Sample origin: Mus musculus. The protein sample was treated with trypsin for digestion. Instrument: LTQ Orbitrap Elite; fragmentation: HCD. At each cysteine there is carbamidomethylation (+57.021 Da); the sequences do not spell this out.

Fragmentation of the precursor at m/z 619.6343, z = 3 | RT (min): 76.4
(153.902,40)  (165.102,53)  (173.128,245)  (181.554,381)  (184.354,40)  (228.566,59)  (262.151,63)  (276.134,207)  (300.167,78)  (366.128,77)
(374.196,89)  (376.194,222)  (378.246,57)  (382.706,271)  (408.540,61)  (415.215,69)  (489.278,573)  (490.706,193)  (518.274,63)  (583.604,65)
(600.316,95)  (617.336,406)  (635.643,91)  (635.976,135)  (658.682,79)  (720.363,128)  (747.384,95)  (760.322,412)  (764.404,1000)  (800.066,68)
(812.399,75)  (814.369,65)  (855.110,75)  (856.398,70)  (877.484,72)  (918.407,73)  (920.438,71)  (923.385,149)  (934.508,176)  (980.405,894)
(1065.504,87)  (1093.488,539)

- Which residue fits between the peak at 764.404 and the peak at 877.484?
  It works out to 113.080, which fits leucine or isoleucine (L/I) (residue mass 113.084).

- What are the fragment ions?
  y(2) +SR: 262.15
y(3) +N: 376.19
y(4) +I: 489.28
y(5) +Q: 617.34
y(6) +F: 764.40
y(6) 2+: 382.71
y(7) +I: 877.48
y(8) +G: 934.51
b(7): 760.32
b(8) +Y: 923.39
b(9) +G: 980.41
b(9) 2+: 490.71
b(10) +I: 1093.49
y(5)-H2O 2+: 300.17
y(6)-NH3: 747.38
y(6)-NH3 2+: 374.20
int FQ: 276.13

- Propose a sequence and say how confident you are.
  1. RGDQSTDYGIFQINSR	0.99

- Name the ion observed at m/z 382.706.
  At m/z 382.706 the ion is y(6) 2+, which denotes the last 6 residues (FQINSR), charge 2+.

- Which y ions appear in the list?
  y2, y3, y4, y5, y6, y7 and y8.